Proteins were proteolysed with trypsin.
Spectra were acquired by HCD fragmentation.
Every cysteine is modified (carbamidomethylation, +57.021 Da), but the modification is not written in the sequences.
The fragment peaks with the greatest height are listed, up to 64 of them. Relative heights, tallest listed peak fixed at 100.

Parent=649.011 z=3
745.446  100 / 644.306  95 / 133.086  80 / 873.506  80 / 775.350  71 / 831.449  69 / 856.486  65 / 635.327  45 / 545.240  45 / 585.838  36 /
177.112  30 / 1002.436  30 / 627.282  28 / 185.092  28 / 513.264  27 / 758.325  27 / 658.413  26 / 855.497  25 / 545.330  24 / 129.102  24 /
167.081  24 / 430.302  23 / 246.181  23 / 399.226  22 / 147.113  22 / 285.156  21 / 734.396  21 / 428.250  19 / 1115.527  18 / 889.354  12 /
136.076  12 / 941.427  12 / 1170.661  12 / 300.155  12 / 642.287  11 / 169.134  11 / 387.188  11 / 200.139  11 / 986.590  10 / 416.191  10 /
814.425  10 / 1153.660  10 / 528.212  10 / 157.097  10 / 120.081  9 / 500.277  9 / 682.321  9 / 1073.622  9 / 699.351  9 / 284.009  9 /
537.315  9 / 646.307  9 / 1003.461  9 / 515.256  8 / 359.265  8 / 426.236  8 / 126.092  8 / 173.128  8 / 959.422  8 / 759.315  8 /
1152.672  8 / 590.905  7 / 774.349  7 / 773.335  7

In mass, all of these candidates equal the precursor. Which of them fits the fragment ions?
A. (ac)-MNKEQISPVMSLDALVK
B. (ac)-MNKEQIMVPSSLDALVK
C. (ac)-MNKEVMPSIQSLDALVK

C, sequence (ac)-MNKEVMPSIQSLDALVK.

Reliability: confident
Peak labels: 129.102 y1-H2O | 147.113 y1 | 157.097 int(PS-CO) | 167.081 int(PS-H2O) | 185.092 int(PS) | 246.181 y2 | 300.155 int(LDA) | 359.265 y3 | 387.188 int(SLDA) | 399.226 int(DALV) | 416.191 b3 | 426.236 int(PSIQ) | 428.250 y8-H2O(2+) | 430.302 y4 | 513.264 int(PSIQS) | 528.212 b4-NH3 | 537.315 y10(2+) | 545.240 b4 | 545.330 y5 | 585.838 y11(2+) | 627.282 b5-NH3 | 644.306 b5 | 658.413 y6 | 745.446 y7 | 758.325 b6-NH3 | 775.350 b6 | 855.497 y8-H2O | 856.486 y8-NH3 | 873.506 y8 | 941.427 b8-H2O | 959.422 b8 | 986.590 y9 | 1073.622 y10 | 1152.672 y11-H2O | 1153.660 y11-NH3 | 1170.661 y11